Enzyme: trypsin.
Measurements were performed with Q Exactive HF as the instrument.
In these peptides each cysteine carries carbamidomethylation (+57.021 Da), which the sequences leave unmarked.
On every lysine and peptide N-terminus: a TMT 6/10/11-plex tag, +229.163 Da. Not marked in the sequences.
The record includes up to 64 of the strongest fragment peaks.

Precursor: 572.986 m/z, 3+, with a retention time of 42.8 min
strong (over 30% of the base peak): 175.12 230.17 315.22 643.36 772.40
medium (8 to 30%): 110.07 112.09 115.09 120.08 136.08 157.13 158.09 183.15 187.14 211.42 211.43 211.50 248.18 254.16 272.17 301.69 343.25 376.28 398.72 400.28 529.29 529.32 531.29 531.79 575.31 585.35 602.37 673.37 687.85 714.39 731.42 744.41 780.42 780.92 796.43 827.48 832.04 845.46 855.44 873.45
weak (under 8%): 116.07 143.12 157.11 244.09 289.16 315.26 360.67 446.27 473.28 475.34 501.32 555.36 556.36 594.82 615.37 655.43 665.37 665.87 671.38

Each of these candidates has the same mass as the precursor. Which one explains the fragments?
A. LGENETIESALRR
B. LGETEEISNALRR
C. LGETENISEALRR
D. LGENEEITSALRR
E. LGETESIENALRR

Option A: LGENETIESALRR.

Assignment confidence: 99%
Interpreted peaks:
- 175.12: y1
- 602.37: y5
- 301.69: y5^2
- 731.42: y6
- 473.28: y8^2
- 594.82: y10^2
- 687.85: y12^2
- 343.25: b1
- 400.28: b2
- 529.32: b3
- 643.36: b4
- 772.40: b5
- 873.45: b6
- 157.11: y1-H2O
- 158.09: y1-NH3
- 585.35: y5-NH3
- 714.39: y6-NH3
- 827.48: y7-NH3
- 855.44: b6-H2O
- 315.26: a1
- 501.32: a3
- 615.37: a4
- 744.41: a5
- 845.46: a6
- 244.09: internal EN
- 112.09: immonium R-NH3
- 230.17: intact tag